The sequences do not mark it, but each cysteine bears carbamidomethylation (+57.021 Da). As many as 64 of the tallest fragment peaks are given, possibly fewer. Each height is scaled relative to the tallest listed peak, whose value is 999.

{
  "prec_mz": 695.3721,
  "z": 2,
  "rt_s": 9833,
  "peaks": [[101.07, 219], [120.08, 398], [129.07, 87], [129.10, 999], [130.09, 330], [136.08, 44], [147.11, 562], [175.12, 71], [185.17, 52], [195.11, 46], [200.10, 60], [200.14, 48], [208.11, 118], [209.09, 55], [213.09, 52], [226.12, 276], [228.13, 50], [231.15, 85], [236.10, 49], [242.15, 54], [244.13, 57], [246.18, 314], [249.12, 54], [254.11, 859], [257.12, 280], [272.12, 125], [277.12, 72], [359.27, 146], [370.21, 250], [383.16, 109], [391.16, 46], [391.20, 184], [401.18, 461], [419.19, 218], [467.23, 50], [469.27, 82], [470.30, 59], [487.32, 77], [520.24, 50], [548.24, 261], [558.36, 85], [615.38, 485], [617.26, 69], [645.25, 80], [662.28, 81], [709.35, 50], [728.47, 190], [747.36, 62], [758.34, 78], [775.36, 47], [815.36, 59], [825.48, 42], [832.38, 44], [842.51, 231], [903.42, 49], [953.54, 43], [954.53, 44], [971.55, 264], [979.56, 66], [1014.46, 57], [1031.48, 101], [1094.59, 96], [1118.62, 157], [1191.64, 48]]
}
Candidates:
1. (fo)-DKFENIGAQLVK	highly likely
Matched intensity: 86%
Organism: Bordetella bronchiseptica
Order not shown by the fragments: D1-K2
Annotation:
101.07	imm Q
120.08	imm F
129.07	int GA
129.10	y1-H2O
130.09	y1-NH3
147.11	y1
200.10	int AQ
200.14	int NI-CO
228.13	int NI
242.15	int QL
244.13	a2
246.18	y2
249.12	int FE-CO
254.11	b2-H2O
257.12	int GAQ
272.12	b2
277.12	int FE
359.27	y3
370.21	int IGAQ
391.16	int FEN
391.20	a3
401.18	b3-H2O
419.19	b3
470.30	y4-NH3
487.32	y4
520.24	a4
548.24	b4
558.36	y5
615.38	y6
645.25	b5-NH3
662.28	b5
728.47	y7
747.36	a6
758.34	b6-NH3
775.36	b6
815.36	b7-NH3
825.48	y8-NH3
832.38	b7
842.51	y8
903.42	b8
953.54	y9-H2O
954.53	y9-NH3
971.55	y9
1014.46	b9-NH3
1031.48	b9
1118.62	y10

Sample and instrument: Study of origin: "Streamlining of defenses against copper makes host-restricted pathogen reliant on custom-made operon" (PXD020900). Source species: Bordetella bronchiseptica. Digestion of the proteins employed trypsin. The data come from Q Exactive.